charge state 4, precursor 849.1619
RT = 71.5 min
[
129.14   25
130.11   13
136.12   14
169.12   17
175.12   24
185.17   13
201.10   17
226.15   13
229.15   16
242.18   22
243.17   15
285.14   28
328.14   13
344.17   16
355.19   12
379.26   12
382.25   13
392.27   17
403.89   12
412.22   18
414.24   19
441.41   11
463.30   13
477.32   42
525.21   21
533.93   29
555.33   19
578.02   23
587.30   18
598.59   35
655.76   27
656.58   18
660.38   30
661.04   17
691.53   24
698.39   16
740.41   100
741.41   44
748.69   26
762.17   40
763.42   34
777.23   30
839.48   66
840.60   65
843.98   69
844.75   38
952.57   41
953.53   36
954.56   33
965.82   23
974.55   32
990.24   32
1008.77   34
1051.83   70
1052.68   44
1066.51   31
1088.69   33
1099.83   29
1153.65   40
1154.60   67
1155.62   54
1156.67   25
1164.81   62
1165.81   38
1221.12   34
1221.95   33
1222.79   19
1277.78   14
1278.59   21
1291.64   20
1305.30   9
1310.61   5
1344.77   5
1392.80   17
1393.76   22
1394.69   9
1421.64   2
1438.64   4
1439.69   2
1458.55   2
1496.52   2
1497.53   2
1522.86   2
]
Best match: FHEFHSPALEDADFDNKPMVLLVGQYSTGK selected as M+1, probability 85%
Modifications: none | Elemental formula: C154H226N38O47S | Monoisotopic mass: 3391.6183 Da | Share of listed intensity explained: 32% | Neutral mass: 3392.618 Da (M+1 peak) | Stretches of unproven order: F1-H2, F4-H5, S6-L9, D13-D15, N16-K17, P18-L21, G24-Q25, S27-K30
Assigned peaks: {"392.27": "y4", "555.33": "y5", "740.41": "y7", "839.48": "y8", "952.57": "y9", "1392.80": "y13", "1099.83": "y20++", "285.14": "b2", "414.24": "b3", "698.39": "b5", "1066.51": "b9", "533.93": "b9++", "598.59": "b10++", "1310.61": "b11", "655.76": "b11++", "691.53": "b12++", "587.30": "b15+++", "129.14": "y1-H2O", "1164.81": "y11 or b20++", "1277.78": "b22++ or y12-H2O", "136.12": "imm(Y)", "741.41": "y7 isotope"}

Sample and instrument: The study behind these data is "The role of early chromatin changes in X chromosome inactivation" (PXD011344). The sample under study is from Mus musculus. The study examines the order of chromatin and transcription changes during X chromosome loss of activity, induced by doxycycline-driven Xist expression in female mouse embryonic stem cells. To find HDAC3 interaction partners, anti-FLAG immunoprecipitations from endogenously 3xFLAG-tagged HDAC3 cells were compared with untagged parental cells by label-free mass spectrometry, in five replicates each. Recorded for this sample: strain: TX1072 female embryonic stem cell line or derived clone; material: embryonic stem cell nuclear extract; extract: anti-FLAG immunoprecipitation, on-bead digest. The protease here was trypsin. How were the spectra acquired? On Orbitrap Fusion, using HCD. Fragments were measured at unit resolution, so match them within 0.5 m/z.